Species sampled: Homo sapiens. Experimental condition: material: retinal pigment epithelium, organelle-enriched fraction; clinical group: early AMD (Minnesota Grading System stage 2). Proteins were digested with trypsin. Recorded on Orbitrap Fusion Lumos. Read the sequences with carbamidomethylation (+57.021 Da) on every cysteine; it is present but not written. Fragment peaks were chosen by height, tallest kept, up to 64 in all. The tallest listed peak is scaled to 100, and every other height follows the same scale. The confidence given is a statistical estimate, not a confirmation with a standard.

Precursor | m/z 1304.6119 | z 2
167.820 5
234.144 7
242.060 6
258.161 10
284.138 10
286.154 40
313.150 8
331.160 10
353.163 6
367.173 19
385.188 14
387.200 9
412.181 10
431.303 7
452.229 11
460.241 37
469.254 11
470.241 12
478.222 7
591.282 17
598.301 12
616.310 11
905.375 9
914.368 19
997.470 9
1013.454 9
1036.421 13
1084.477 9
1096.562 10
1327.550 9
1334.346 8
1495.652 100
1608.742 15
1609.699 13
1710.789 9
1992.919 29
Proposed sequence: VWTTQPWTIPANEAVCYMPESK 99%
Intensity explained: 79%
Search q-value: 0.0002
From protein: Isoleucine--tRNA ligase, mitochondrial (IARS2, Q9NSE4)
Protein's organism: Homo sapiens
Neutral mass: 2607.209 Da
Specificity: one end was not made by the enzyme
Interpreted peaks: 234.144 is y2 | 258.161 is a2 | 284.138 is internal PW | 286.154 is b2 | 313.150 is internal TTQ-H2O | 331.160 is internal TTQ | 367.173 is internal PWT-H2O | 385.188 is internal PWT | 387.200 is b3 | 412.181 is internal PANE | 460.241 is y4 | 470.241 is b4-H2O | 591.282 is y5 | 598.301 is b5-H2O | 616.310 is b5 | 914.368 is y7 | 1013.454 is y8 | 1084.477 is y9 | 1096.562 is b9-NH3 | 1327.550 is y11 | 1495.652 is y13 | 1608.742 is y14 | 1992.919 is y17